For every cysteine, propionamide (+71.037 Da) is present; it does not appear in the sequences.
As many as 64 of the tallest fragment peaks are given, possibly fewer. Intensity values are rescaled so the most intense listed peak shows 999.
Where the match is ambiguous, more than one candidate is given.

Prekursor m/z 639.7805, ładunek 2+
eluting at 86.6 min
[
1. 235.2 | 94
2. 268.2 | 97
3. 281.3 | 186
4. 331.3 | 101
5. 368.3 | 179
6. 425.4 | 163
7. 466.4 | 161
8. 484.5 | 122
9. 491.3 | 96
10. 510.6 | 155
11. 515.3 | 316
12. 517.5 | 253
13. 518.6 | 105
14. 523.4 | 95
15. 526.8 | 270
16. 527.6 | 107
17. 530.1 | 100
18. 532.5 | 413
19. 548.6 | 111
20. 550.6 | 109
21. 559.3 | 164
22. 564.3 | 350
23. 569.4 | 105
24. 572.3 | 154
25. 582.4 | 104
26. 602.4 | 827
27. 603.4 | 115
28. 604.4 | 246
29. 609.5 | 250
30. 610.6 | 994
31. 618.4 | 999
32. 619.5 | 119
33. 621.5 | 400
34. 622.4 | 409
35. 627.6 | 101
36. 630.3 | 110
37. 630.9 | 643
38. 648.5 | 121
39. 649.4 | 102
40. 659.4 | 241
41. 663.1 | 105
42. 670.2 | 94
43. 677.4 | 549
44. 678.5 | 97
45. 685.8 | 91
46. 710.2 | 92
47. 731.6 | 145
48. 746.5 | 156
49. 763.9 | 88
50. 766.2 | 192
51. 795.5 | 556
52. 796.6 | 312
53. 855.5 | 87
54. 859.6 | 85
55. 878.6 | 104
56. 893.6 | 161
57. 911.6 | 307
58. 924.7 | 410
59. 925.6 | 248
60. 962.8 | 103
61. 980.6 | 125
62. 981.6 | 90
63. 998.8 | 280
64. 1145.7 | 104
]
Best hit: VATEFESFSFD - 0.99
Modified residues: none
Formula: C59H79N11O21
Calculated mass: 1277.5452 Da
Precursor error: +1.0 ppm
Share of listed intensity explained: 31%
Cleavages seen: 7 of 10
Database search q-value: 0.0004
Protein: Caspase-3 (CASP3, P42574)
Specificity: one end was not made by the enzyme
Order not shown by the fragments: V1-E4
Fragment matches:
ion	m/z
y2	281.3
y3	368.3
y4	515.3
b5	548.6
y5	602.4
y5 isotope	603.4
prec-H2O^2	630.9
b6-H2O	659.4
b6	677.4
b6 isotope	678.5
y6	731.6
b7-H2O	746.5
y7	878.6
b8-H2O	893.6
b8	911.6
b9-H2O	980.6
b9-H2O isotope	981.6
b10	1145.7

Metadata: Sample: Homo sapiens. The sample: material: neurons. Digested with trypsin. The peptide ions were fragmented by CID; the mass spectrometer was LTQ Orbitrap Velos. The fragment scans are low resolution (about ±0.5 m/z).